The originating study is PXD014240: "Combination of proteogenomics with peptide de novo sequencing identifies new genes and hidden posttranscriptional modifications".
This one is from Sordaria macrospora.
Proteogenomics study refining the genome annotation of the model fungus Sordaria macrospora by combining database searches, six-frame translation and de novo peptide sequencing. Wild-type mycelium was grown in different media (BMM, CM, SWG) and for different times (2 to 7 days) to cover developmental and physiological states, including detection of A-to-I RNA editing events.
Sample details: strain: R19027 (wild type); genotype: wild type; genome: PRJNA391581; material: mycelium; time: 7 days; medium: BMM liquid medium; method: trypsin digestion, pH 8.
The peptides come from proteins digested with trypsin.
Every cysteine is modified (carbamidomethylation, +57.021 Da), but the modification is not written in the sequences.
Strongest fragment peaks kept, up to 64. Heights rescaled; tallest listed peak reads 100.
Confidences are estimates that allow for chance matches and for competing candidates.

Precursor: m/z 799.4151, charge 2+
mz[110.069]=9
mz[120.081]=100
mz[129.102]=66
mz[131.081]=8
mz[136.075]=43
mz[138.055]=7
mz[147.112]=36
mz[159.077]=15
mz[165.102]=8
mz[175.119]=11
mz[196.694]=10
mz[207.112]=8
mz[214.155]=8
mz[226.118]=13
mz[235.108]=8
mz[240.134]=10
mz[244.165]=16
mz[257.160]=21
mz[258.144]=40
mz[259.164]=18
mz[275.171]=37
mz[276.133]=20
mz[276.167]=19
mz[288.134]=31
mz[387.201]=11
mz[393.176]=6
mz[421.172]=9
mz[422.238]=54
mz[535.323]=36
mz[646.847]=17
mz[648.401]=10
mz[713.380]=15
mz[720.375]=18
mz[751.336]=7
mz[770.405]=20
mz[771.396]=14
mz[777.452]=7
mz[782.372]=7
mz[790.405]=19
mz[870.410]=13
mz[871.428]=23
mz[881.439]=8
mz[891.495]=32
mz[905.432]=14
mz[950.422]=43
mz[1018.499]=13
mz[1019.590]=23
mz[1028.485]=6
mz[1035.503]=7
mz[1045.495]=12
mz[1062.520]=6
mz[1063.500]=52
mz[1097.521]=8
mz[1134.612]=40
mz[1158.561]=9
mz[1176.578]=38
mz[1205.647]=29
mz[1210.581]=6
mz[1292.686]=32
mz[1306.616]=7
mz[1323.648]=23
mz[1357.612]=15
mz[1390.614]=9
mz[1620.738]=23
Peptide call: GTFSADKNEILFQK (0.99)
Modifications: none
Formula: C72H112N18O23
Calculated mass: 1596.8148 Da
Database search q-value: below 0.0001
Source protein: tRNA(His) guanylyltransferase (SMACR_05003, A0A8S9A307)
Location: 183-196
Organism: Sordaria macrospora
Interpreted peaks: 147.11 y1 +K, 275.17 y2 +Q, 422.24 y3 +F, 535.32 y4 +L, 648.40 y5 +I, 777.45 y6 +E, 891.50 y7 +N, 1019.59 y8 +K, 1134.61 y9 +D, 1205.65 y10 +A, 1292.69 y11 +S, 646.85 y11^2, 720.38 y12^2 +F, 159.08 b2 +GT, 393.18 b4 +FS, 950.42 b9, 1063.50 b10 +I, 1176.58 b11 +L, 1323.65 b12 +F, 129.10 y1-H2O, 257.16 y2-H2O, 258.14 y2-NH3, 288.13 b3-H2O, 1045.50 b10-H2O, 1158.56 b11-H2O, 1306.62 b12-NH3, 131.08 a2, 1035.50 a10, 790.41 prec-H2O^2, 207.11 internal FS-CO, 235.11 internal FS, 276.13 internal FQ, 421.17 internal FSAD, 120.08 imm. F
Further peaks fit a co-eluting peptide: IDNHYNIPEHSSVNPQTNAYQGPDSVAPK, charge 4, m/z 798.88; its peaks: 244.17 y2, 713.38 y7, 770.41 y8, 870.41 b7, 1620.74 b14